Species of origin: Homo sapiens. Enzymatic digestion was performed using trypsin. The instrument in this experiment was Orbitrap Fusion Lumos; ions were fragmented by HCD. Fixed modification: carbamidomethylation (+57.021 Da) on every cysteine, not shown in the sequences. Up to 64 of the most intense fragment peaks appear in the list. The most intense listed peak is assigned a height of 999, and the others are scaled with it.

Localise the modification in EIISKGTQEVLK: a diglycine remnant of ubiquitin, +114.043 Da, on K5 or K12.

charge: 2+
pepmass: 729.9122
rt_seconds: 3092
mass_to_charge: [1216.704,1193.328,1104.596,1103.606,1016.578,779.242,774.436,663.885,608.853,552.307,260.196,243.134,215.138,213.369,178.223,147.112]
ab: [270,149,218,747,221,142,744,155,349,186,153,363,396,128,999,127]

Ion evidence (y1 at 147.112, y2 at 260.196 and y7 at 774.436) fits K5, not K12. With the modification at K5, the peptide reads EIISK[GG]GTQEVLK.

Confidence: 99%
Peaks accounted for: y1 at 147.112, a2 at 215.138, b2 at 243.134, y2 at 260.196, y9 2+ at 552.307, y10 2+ at 608.853, y7 at 774.436, y8 at 1016.578, y9 at 1103.606, y10 at 1216.704